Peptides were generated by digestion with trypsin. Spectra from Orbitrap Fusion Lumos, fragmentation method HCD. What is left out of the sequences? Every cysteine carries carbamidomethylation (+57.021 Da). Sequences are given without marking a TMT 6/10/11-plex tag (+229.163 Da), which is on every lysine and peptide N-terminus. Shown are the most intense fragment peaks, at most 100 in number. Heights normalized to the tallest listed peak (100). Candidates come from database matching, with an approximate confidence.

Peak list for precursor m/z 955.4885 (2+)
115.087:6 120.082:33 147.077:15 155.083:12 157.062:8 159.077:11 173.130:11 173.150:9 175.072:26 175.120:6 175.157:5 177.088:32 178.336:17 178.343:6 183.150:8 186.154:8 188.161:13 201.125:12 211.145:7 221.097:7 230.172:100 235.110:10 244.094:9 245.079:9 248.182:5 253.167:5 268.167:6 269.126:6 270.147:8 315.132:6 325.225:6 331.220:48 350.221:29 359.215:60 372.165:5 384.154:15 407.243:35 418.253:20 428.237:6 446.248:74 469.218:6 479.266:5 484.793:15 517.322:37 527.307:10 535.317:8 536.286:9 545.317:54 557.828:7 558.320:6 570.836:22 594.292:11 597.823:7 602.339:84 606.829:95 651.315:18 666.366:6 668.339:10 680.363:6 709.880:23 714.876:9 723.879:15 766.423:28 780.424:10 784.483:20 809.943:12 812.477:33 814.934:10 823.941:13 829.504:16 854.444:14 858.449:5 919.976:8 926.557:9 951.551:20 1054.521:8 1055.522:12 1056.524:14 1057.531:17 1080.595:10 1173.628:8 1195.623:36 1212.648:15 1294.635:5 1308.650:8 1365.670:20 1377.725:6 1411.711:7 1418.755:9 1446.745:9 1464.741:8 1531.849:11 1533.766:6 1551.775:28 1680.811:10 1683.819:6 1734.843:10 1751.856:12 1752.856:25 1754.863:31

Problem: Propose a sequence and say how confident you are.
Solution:
- ESVGPLREDFSLSSSA - 99%

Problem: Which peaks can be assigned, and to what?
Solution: y2 177.088; y12 1308.650; y13 1365.670; y14 1464.741; y15 1551.775; b1 359.215; b2 446.248; b3 545.317; b4 602.339; b6 812.477; b9 1212.648; b9++ 606.829; b10++ 680.363; b11 1446.745; b11++ 723.879; b12++ 780.424; b13++ 823.941; y2-H2O 159.077; y15-H2O 1533.766; b2-H2O 428.237; b3-H2O 527.307; b7-NH3 951.551; b8-NH3 1080.595; b9-NH3 1195.623; b9-H2O++ 597.823; b11-H2O++ 714.876; b13-H2O++ 814.934; b14-H2O++ 858.449; a1 331.220; a2 418.253; a3 517.322; a6 784.483; a11 1418.755; int. SS-CO 147.077; int. GP 155.083; int. SS-H2O 157.062; int. SL-CO 173.130; int. SS 175.072; int. PL-CO 183.150; int. SL 201.125; int. PL 211.145; int. FS 235.110; int. ED 245.079; int. GPL 268.167; immonium F 120.082; whole tag 230.172

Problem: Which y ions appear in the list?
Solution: y2, y12, y13, y14 and y15.

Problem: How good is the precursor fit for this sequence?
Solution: The theoretical value, m/z 955.4889, yields a relative error of -0.4 ppm.

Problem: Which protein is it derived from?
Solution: Amyloid beta precursor like protein 2 (APLP2, Q06481, Homo sapiens), residues 679 to 694.

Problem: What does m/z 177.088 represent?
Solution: m/z 177.088 is labelled y2, which refers to the last 2 residues (SA), charge 1+.